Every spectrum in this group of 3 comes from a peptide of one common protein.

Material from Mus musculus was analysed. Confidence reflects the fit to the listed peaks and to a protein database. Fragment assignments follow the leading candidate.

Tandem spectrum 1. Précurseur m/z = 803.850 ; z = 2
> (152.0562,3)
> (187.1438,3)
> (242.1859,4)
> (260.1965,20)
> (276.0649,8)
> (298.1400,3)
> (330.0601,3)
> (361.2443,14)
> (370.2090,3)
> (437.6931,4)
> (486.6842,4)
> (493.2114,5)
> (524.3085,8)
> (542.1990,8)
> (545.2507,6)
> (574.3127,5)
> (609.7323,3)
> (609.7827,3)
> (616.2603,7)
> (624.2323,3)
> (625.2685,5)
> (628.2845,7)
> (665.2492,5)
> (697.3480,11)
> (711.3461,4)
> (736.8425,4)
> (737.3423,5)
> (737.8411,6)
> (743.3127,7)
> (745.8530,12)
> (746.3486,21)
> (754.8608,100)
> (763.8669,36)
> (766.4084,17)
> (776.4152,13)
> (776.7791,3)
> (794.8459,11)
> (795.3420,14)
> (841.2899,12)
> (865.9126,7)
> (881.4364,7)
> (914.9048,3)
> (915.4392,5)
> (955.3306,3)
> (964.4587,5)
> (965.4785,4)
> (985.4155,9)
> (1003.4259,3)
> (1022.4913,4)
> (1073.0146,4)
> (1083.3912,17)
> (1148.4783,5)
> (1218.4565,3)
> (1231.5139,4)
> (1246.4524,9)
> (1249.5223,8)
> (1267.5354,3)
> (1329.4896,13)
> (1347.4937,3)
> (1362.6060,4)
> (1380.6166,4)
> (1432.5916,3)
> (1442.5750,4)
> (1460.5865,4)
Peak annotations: 260.20 [y_2 +LK]; 361.24 [y_3 +T]; 524.31 [y_4 +Y]; 766.41 [y_7 +GGQ]; 881.44 [y_8 +D]; 609.78 [y_10^2+ +RT[Phospho]]; 276.06 [b_2 +DC[Carbamidomethyl]]; 545.25 [b_4 +IR]; 841.29 [b_6 +T[Phospho]D]; 955.33 [b_8 +GG]; 1083.39 [b_9 +Q]; 542.20 [b_9^2+]; 1246.45 [b_10 +Y]; 1347.49 [b_11 +T]; 1460.59 [b_12 +L]; 242.19 [y_2-H2O]; 697.35 [y_12-H3PO4^2+]; 628.28 [b_5-H3PO4]; 743.31 [b_6-H3PO4]; 985.42 [b_9-H3PO4]; 493.21 [b_9-H3PO4^2+]; 1148.48 [b_10-H3PO4]; 1249.52 [b_11-H3PO4]; 1329.49 [b_11-H2O]; 625.27 [b_11-H3PO4^2+]; 665.25 [b_11-H2O^2+]; 1362.61 [b_12-H3PO4]; 1442.58 [b_12-H2O]; 1218.46 [a_10]; 1432.59 [a_12]; 754.86 [parent-H3PO4^2+]; 794.85 [parent-H2O^2+]; 795.34 [parent-NH3^2+]
ID: DC[Carbamidomethyl]IRT[Phospho]DGGQYTLK, probability 99%

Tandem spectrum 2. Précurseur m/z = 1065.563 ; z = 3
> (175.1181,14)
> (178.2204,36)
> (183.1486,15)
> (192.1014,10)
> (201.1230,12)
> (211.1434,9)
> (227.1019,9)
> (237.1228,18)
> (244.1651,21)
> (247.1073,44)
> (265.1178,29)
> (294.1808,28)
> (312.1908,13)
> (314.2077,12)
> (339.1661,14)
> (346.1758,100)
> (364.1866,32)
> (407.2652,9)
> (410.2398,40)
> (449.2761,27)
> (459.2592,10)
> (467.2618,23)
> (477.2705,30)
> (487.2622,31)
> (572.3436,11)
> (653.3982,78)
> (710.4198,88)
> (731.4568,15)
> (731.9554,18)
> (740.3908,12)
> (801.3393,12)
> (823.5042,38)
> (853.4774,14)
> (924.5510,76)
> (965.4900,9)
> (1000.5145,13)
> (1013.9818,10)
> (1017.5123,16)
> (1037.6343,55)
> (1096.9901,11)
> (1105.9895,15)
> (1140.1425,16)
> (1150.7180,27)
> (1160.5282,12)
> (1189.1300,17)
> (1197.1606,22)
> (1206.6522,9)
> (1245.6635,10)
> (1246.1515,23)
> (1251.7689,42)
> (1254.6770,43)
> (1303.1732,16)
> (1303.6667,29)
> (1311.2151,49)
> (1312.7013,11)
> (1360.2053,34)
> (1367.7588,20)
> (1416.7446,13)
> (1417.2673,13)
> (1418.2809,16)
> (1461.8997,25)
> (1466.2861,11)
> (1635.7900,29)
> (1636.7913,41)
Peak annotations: 244.17 [y_2 +PK]; 653.40 [y_6]; 710.42 [y_7 +G]; 823.50 [y_8 +L]; 924.55 [y_9 +T]; 1037.63 [y_10 +I]; 1150.72 [y_11 +I]; 1251.77 [y_12 +T]; 1461.90 [y_14 +PI]; 731.46 [y_14^2+]; 1303.17 [y_23^2+]; 265.12 [b_2 +YT]; 364.19 [b_3 +V]; 477.27 [b_4 +I]; 247.11 [b_2-H2O]; 346.18 [b_3-H2O]; 459.26 [b_4-H2O]; 572.34 [b_5-H2O]; 1635.79 [b_14-H3PO4]; 1013.98 [b_17-H2O^2+]; 237.12 [a_2]; 449.28 [a_4]; 183.15 [int(PI-CO)]; 201.12 [int(TV)]; 211.14 [int(PI)]; 294.18 [int(PIT-H2O)]; 312.19 [int(PIT)]; 314.21 [int(TVI)]; 339.17 [int(GPPS)]; 410.24 [int(PPSK)]; 731.96 [y_14^2+ M+1]; 1303.67 [y_23^2+ M+1]; 1636.79 [b_14-H3PO4 M+1]
ID: YTVILDNAVC[Carbamidomethyl]RNS[Phospho]FPITIITLGPPSKPK, probability 99%

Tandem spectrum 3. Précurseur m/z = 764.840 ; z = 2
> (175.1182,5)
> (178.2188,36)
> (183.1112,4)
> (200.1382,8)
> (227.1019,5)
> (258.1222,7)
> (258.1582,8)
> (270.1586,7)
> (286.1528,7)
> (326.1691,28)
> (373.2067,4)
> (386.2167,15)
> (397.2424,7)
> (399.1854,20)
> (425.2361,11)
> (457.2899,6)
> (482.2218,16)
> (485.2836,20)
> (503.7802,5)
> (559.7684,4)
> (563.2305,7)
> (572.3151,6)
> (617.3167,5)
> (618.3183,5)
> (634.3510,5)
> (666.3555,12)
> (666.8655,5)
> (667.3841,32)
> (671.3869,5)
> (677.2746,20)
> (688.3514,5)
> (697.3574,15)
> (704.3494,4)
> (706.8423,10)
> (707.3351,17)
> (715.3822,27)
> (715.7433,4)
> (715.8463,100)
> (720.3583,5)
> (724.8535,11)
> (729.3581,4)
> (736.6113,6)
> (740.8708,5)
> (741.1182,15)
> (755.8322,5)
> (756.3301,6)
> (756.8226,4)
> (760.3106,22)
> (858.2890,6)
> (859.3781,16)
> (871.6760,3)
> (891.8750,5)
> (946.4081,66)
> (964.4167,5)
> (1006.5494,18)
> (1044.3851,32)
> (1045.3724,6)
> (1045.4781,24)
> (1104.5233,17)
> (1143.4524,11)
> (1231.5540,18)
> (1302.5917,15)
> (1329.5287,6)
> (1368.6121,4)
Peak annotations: 175.12 [y_1 +R]; 563.23 [y_4 +NC[Carbamidomethyl]N]; 677.27 [y_5 +N]; 858.29 [y_6 +T[Phospho]]; 1044.39 [y_8 +SV]; 1143.45 [y_9 +V]; 1329.53 [y_10 +W]; 200.14 [b_2 +KA]; 386.22 [b_3 +W]; 485.28 [b_4 +V]; 572.32 [b_5 +S]; 671.39 [b_6 +V]; 760.31 [y_6-H3PO4]; 859.38 [y_7-H3PO4]; 946.41 [y_8-H3PO4]; 1045.48 [y_9-H3PO4]; 1231.55 [y_10-H3PO4]; 1302.59 [y_11-H3PO4]; 183.11 [b_2-NH3]; 457.29 [a_4]; 715.85 [parent-H3PO4^2+]; 755.83 [parent-H2O^2+]; 258.12 [int(AW)]; 258.16 [int(WV-CO)]; 286.15 [int(WV)]; 756.33 [parent-H2O^2+ M+1]; 756.82 [parent-H2O^2+ M+2]; 1045.37 [y_8 M+1]
ID: KAWVSVT[Phospho]NNC[Carbamidomethyl]NR, probability 99%

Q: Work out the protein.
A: Titin (Ttn, A2ASS6).